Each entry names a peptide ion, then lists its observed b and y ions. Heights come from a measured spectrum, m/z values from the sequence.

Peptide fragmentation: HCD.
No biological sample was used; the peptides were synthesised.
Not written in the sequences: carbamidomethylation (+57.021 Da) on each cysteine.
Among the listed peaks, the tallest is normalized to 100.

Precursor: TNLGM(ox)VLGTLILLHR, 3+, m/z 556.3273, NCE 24
m/z=175.119 intensity=4 annotation=y1
m/z=216.098 intensity=66 annotation=b2
m/z=269.677 intensity=4 annotation=y4++
m/z=312.178 intensity=7 annotation=y2
m/z=329.182 intensity=13 annotation=b3
m/z=425.262 intensity=15 annotation=y3
m/z=461.795 intensity=5 annotation=y8++
m/z=518.337 intensity=11 annotation=y9++
m/z=538.346 intensity=19 annotation=y4
m/z=567.872 intensity=17 annotation=y10++
m/z=641.389 intensity=19 annotation=y11++
m/z=651.430 intensity=14 annotation=y5
m/z=669.900 intensity=100 annotation=y12++
m/z=726.442 intensity=83 annotation=y13++
m/z=783.463 intensity=7 annotation=y14++
m/z=865.562 intensity=5 annotation=y7
m/z=903.460 intensity=3 annotation=b9
m/z=922.583 intensity=13 annotation=y8
m/z=1035.667 intensity=4 annotation=y9

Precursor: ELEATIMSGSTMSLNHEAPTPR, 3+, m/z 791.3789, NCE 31
m/z=243.134 intensity=40 annotation=b2
m/z=272.172 intensity=16 annotation=y2
m/z=372.177 intensity=23 annotation=b3
m/z=470.272 intensity=48 annotation=y4
m/z=541.309 intensity=65 annotation=y5
m/z=626.809 intensity=18 annotation=y11++
m/z=670.352 intensity=28 annotation=y6
m/z=720.849 intensity=18 annotation=y13++
m/z=749.359 intensity=47 annotation=y14++
m/z=792.875 intensity=100 annotation=y15++
m/z=807.411 intensity=29 annotation=y7
m/z=858.396 intensity=98 annotation=y16++
m/z=914.938 intensity=17 annotation=y17++
m/z=921.454 intensity=48 annotation=y8
m/z=965.461 intensity=20 annotation=y18++
m/z=1000.980 intensity=18 annotation=y19++
m/z=1034.538 intensity=17 annotation=y9
m/z=1121.570 intensity=49 annotation=y10
m/z=1252.610 intensity=28 annotation=y11
m/z=1353.658 intensity=12 annotation=y12
m/z=1584.744 intensity=23 annotation=y15

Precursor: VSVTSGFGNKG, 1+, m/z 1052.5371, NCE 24
m/z=204.134 intensity=9 annotation=y2
m/z=318.177 intensity=12 annotation=y3
m/z=375.199 intensity=66 annotation=y4
m/z=522.267 intensity=50 annotation=y5
m/z=531.277 intensity=12 annotation=b6
m/z=579.289 intensity=92 annotation=y6
m/z=666.321 intensity=100 annotation=y7
m/z=678.346 intensity=21 annotation=b7
m/z=767.368 intensity=76 annotation=y8
m/z=849.410 intensity=41 annotation=b9
m/z=866.437 intensity=32 annotation=y9
m/z=953.469 intensity=11 annotation=y10
m/z=977.505 intensity=73 annotation=b10

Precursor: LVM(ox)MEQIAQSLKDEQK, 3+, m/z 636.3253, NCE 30
m/z=147.113 intensity=30 annotation=y1
m/z=213.160 intensity=33 annotation=b2
m/z=275.171 intensity=11 annotation=y2
m/z=360.195 intensity=24 annotation=b3
m/z=519.241 intensity=4 annotation=y4
m/z=523.777 intensity=5 annotation=y9++
m/z=644.349 intensity=13 annotation=y11++
m/z=647.336 intensity=4 annotation=y5
m/z=708.870 intensity=29 annotation=y12++
m/z=748.337 intensity=4 annotation=b6
m/z=760.420 intensity=4 annotation=y6
m/z=774.390 intensity=64 annotation=y13++
m/z=847.452 intensity=21 annotation=y7
m/z=847.908 intensity=100 annotation=y14++
m/z=897.442 intensity=12 annotation=y15++
m/z=975.511 intensity=12 annotation=y8
m/z=1046.548 intensity=34 annotation=y9

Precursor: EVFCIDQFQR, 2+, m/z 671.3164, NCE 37
m/z=175.119 intensity=34 annotation=y1
m/z=229.118 intensity=40 annotation=b2
m/z=303.178 intensity=15 annotation=y2
m/z=376.187 intensity=6 annotation=b3
m/z=450.246 intensity=21 annotation=y3
m/z=483.727 intensity=2 annotation=y7++
m/z=536.217 intensity=4 annotation=b4
m/z=578.305 intensity=93 annotation=y4
m/z=693.331 intensity=100 annotation=y5
m/z=806.416 intensity=89 annotation=y6
m/z=966.446 intensity=75 annotation=y7
m/z=1113.515 intensity=58 annotation=y8

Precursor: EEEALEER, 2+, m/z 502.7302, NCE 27
m/z=175.119 intensity=10 annotation=y1
m/z=259.092 intensity=17 annotation=b2
m/z=273.648 intensity=6 annotation=y4++
m/z=304.162 intensity=41 annotation=y2
m/z=309.166 intensity=3 annotation=y5++
m/z=373.688 intensity=3 annotation=y6++
m/z=388.135 intensity=4 annotation=b3
m/z=433.204 intensity=100 annotation=y3
m/z=459.172 intensity=2 annotation=b4
m/z=546.288 intensity=83 annotation=y4
m/z=617.325 intensity=68 annotation=y5
m/z=746.368 intensity=59 annotation=y6
m/z=875.411 intensity=3 annotation=y7

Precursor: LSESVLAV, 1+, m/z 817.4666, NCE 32
m/z=118.086 intensity=10 annotation=y1
m/z=189.123 intensity=20 annotation=y2
m/z=201.123 intensity=100 annotation=b2
m/z=302.207 intensity=11 annotation=y3
m/z=330.166 intensity=33 annotation=b3
m/z=417.198 intensity=67 annotation=b4
m/z=516.266 intensity=79 annotation=b5
m/z=629.350 intensity=18 annotation=b6
m/z=700.388 intensity=15 annotation=b7

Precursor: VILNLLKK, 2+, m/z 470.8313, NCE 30
m/z=147.113 intensity=5 annotation=y1
m/z=213.160 intensity=31 annotation=b2
m/z=275.208 intensity=11 annotation=y2
m/z=326.244 intensity=2 annotation=b3
m/z=364.755 intensity=7 annotation=y6++
m/z=388.292 intensity=6 annotation=y3
m/z=421.297 intensity=14 annotation=y7++
m/z=440.287 intensity=2 annotation=b4
m/z=501.376 intensity=6 annotation=y4
m/z=553.371 intensity=3 annotation=b5
m/z=615.419 intensity=19 annotation=y5
m/z=728.503 intensity=100 annotation=y6
m/z=841.587 intensity=17 annotation=y7

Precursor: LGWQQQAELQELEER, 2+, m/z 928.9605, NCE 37
m/z=171.113 intensity=5 annotation=b2
m/z=175.119 intensity=44 annotation=y1
m/z=304.162 intensity=47 annotation=y2
m/z=357.192 intensity=27 annotation=b3
m/z=433.204 intensity=21 annotation=y3
m/z=485.251 intensity=18 annotation=b4
m/z=546.288 intensity=36 annotation=y4
m/z=613.309 intensity=10 annotation=b5
m/z=675.331 intensity=29 annotation=y5
m/z=741.368 intensity=2 annotation=b6
m/z=803.389 intensity=36 annotation=y6
m/z=812.405 intensity=2 annotation=b7
m/z=916.473 intensity=72 annotation=y7
m/z=1045.516 intensity=53 annotation=y8
m/z=1116.553 intensity=100 annotation=y9
m/z=1244.612 intensity=59 annotation=y10
m/z=1372.670 intensity=48 annotation=y11
m/z=1500.729 intensity=11 annotation=y12

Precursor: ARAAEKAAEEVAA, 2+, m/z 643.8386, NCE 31
m/z=161.092 intensity=13 annotation=y2
m/z=228.146 intensity=5 annotation=b2
m/z=260.160 intensity=4 annotation=y3
m/z=299.183 intensity=2 annotation=b3
m/z=314.182 intensity=3 annotation=b6++
m/z=349.701 intensity=4 annotation=b7++
m/z=370.220 intensity=5 annotation=b4
m/z=385.219 intensity=10 annotation=b8++
m/z=449.741 intensity=23 annotation=b9++
m/z=499.262 intensity=35 annotation=b5
m/z=514.262 intensity=63 annotation=b10++
m/z=563.796 intensity=100 annotation=b11++
m/z=599.315 intensity=41 annotation=b12++
m/z=608.320 intensity=7 annotation=y12++
m/z=627.357 intensity=17 annotation=b6
m/z=698.394 intensity=19 annotation=b7
m/z=769.432 intensity=21 annotation=b8
m/z=898.474 intensity=14 annotation=b9
m/z=1027.517 intensity=17 annotation=b10
m/z=1126.585 intensity=5 annotation=b11